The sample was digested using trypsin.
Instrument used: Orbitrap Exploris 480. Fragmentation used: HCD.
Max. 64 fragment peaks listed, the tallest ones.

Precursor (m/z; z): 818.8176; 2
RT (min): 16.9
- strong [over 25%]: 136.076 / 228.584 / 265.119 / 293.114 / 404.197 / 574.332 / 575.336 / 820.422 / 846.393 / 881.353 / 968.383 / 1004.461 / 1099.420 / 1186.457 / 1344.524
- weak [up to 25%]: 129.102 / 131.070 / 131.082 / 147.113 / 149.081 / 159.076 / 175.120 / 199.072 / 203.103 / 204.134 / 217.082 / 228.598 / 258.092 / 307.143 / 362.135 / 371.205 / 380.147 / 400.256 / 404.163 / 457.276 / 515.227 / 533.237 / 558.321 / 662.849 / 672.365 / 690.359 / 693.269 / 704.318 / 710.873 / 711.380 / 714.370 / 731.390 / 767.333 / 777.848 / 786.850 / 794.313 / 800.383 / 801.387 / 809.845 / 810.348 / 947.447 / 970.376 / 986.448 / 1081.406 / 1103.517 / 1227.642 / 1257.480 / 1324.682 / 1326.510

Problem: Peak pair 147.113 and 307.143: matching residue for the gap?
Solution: With a residue mass of 160.031, cysteine (C) with carbamidomethylation matches the gap of 160.030.

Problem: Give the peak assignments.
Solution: 147.11 is y1, 307.14 is y2, 404.20 is y3, 533.24 is y4, 693.27 is y5, 794.31 is y6, 881.35 is y7, 968.38 is y8, 1099.42 is y9, 1186.46 is y10, 1257.48 is y11, 1344.52 is y12, 293.11 is b2, 380.15 is b3, 129.10 is y1-H2O, 515.23 is y4-H2O, 1081.41 is y9-H2O, 1326.51 is y12-H2O, 362.14 is b3-H2O, 265.12 is a2, 131.08 is internal-SA-CO, 159.08 is internal-SA, 199.07 is internal-ES-H2O, 217.08 is internal-ES, 258.09 is internal-PC[Carbamidomethyl], 136.08 is immonium Y

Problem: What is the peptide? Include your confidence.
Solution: YESASMSSTC[Carbamidomethyl]EPC[Carbamidomethyl]K (confidence 99%)